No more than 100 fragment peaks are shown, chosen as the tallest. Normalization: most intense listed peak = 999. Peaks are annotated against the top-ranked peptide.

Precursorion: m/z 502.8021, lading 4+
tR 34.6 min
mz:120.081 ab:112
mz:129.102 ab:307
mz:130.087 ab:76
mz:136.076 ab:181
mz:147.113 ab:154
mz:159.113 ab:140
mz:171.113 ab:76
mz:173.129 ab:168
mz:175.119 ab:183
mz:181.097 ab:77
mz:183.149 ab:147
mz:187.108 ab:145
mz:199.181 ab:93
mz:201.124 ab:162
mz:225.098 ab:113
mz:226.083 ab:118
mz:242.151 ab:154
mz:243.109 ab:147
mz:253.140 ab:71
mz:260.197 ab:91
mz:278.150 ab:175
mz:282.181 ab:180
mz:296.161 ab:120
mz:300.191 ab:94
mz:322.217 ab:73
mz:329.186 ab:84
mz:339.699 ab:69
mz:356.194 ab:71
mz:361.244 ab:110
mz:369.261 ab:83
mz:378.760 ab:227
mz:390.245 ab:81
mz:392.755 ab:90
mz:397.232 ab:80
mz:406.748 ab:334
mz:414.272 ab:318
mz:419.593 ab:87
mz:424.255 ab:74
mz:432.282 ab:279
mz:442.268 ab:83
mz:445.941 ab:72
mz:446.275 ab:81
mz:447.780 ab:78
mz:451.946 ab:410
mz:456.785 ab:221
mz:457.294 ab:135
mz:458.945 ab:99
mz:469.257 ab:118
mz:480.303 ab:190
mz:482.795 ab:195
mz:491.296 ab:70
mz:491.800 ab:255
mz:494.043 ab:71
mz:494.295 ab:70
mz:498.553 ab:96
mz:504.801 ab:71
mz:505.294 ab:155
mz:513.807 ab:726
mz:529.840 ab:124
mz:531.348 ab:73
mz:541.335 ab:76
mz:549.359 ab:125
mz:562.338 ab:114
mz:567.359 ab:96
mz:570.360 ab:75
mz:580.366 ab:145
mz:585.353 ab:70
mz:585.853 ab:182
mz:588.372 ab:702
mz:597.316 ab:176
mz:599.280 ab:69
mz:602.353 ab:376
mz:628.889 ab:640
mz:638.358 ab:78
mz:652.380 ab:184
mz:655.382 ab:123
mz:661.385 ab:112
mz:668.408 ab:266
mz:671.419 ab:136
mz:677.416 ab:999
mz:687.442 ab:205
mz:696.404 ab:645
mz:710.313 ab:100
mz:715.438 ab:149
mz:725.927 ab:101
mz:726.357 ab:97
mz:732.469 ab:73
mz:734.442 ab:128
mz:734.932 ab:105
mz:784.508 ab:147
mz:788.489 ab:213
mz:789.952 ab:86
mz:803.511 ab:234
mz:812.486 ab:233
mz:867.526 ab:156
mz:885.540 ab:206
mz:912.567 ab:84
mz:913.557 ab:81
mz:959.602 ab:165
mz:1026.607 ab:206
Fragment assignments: 129.102 is y1-H2O+, 130.087 is y1-NH3+, 147.113 is y1+, 260.197 is y2+, 278.150 is internal PPT-H2O, 282.181 is internal VSL-H2O, 296.161 is internal PPT, 300.191 is internal VSL, 356.194 is internal LQN, 361.244 is y3+, 392.755 is b7++, 414.272 is y4-H2O+, 432.282 is y4+, 442.268 is internal SLLQ, 447.780 is b8-H2O++, 456.785 is b8++, 482.795 is y10-H2O++, 491.800 is y10++, 498.553 is parent-NH3++++, 504.801 is b9-H2O++, 505.294 is b9-NH3++, 513.807 is b9++, 531.348 is y5+, 562.338 is b10++, 570.360 is y6-H2O+, 588.372 is y6+, 602.353 is b11-NH3++, 652.380 is b12-H2O++, 661.385 is b12++, 671.419 is b6+, 687.442 is y7+, 784.508 is b7+, 788.489 is y8+, 867.526 is y9-H2O+, 885.540 is y9+, 912.567 is b8+, 1026.607 is b9+
Candidates, best first:
1. SKRVSLLQNPPTVGVATLK: 99%
Elemental formula: C89H158N26O26
Cleavages seen: 13 of 18
Protein: V-set and immunoglobulin domain-containing protein 2 (VSIG2, Q96IQ7)
Position in protein: 89-107
Protein's organism: Homo sapiens

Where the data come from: The sample originates from Homo sapiens. Digest: trypsin. For these spectra the fragmentation method was HCD.